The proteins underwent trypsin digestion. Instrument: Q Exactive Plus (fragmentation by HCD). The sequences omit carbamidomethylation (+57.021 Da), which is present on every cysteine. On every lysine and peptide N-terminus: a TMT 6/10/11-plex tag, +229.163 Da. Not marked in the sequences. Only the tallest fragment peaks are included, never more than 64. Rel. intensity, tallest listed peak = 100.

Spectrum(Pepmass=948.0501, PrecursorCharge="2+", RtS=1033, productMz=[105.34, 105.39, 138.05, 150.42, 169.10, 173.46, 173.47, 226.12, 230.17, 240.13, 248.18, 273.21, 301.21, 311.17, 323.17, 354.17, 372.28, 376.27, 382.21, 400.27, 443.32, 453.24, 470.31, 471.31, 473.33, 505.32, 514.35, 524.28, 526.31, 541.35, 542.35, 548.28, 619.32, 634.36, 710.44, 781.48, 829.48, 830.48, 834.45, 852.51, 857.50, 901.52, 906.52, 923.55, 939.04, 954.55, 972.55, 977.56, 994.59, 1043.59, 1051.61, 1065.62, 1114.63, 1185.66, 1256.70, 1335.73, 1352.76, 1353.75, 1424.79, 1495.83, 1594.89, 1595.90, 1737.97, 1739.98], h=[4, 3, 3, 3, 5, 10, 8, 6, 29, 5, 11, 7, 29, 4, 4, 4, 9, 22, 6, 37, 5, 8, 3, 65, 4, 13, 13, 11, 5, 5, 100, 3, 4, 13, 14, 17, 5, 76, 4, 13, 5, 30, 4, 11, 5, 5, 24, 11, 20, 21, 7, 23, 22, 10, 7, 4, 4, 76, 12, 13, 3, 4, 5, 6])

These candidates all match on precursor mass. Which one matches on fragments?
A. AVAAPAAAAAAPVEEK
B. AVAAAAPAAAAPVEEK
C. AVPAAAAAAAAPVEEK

A: AVAAPAAAAAAPVEEK.

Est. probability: 99%
Matched peaks:
| m/z | ion |
|---|---|
| 169.10 | internal-AP |
| 230.17 | whole tag |
| 240.13 | internal-AAP |
| 273.21 | a1 |
| 301.21 | b1 |
| 311.17 | internal-AAPA |
| 372.28 | a2 |
| 376.27 | y1 |
| 382.21 | internal-PAAAA |
| 400.27 | b2 |
| 443.32 | a3 |
| 453.24 | internal-PAAAAA |
| 471.31 | b3 |
| 505.32 | y2 |
| 514.35 | a4 |
| 542.35 | b4 |
| 634.36 | y3 |
| 710.44 | b6 |
| 781.48 | b7 |
| 830.48 | y5 |
| 852.51 | b8 |
| 901.52 | y6 |
| 923.55 | b9 |
| 939.04 | precursor-H2O^2 |
| 972.55 | y7 |
| 994.59 | b10 |
| 1043.59 | y8 |
| 1065.62 | b11 |
| 1114.63 | y9 |
| 1185.66 | y10 |
| 1256.70 | y11 |
| 1335.73 | y12-H2O |
| 1353.75 | y12 |
| 1424.79 | y13 |
| 1495.83 | y14 |
| 1594.89 | y15 |
| 1595.90 | y15 isotope |